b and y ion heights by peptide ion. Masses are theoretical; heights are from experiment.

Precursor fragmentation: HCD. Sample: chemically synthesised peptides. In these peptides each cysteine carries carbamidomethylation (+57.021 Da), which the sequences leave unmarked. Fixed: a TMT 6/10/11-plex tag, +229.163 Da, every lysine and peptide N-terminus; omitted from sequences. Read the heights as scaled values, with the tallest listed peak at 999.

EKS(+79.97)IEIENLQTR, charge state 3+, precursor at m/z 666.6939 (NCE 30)
175.119	649	y1
276.167	60	y2
358.739	390	b2(2+)
359.213	220	b1
404.225	60	y3
498.780	80	b4(2+)
517.309	120	y4
563.302	539	b5(2+)
619.844	240	b6(2+)
631.352	430	y5
684.365	180	b7(2+)
741.386	230	b8(2+)
760.395	290	y6
797.928	80	b9(2+)
873.479	999	y7
883.469	120	b3
912.481	80	b11(2+)
1002.521	360	y8
1115.605	300	y9

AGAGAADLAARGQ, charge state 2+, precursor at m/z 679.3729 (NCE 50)
147.076	110	y1
204.098	220	y2
301.207	440	b1
358.229	390	b2
360.199	100	y3
401.214	10	y8(2+)
429.266	250	b3
431.236	80	y4
486.287	480	b4
502.273	70	y5
557.324	470	b5
615.357	370	y6
628.362	150	b6
730.384	20	y7
743.389	999	b7
801.421	20	y8
856.473	70	b8
872.458	20	y9
927.510	20	b9
929.480	30	y10
1000.517	20	y11
1057.538	20	y12

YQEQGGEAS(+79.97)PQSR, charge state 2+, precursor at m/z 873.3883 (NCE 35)
175.119	200	y1
262.151	120	y2
393.234	270	b1
487.262	999	y4
521.292	210	b2
650.335	200	b3
778.393	170	b4
835.415	80	b5
892.436	90	b6
1021.479	290	b7
1092.516	120	b8

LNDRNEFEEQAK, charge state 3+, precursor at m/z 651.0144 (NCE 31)
447.313	333	y2
486.259	666	b6(2+)
572.324	666	b3
575.371	333	y3
624.315	666	b8(2+)
688.836	333	b9(2+)
690.359	999	y9(2+)
704.414	333	y4
752.865	333	b10(2+)

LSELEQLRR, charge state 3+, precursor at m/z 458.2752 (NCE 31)
175.119	410	y1
222.656	20	y3(2+)
286.685	460	y4(2+)
331.220	30	y2
343.254	100	b1
351.206	60	y5(2+)
407.748	639	y6(2+)
430.286	150	b2
444.304	30	y3
472.270	20	y7(2+)
515.786	180	y8(2+)
559.329	999	b3
599.853	480	b8(2+)
672.413	370	b4
701.405	30	y5
801.456	270	b5
929.514	60	b6
1042.598	30	b7

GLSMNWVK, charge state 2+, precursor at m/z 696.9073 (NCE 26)
287.192	150	b1
376.276	999	y1
400.276	450	b2
475.344	370	y2
487.308	280	b3
618.348	350	b4
661.423	240	y3
732.391	430	b5
775.466	330	y4
906.507	270	y5
918.471	480	b6
993.539	410	y6
1017.539	749	b7
1106.623	160	y7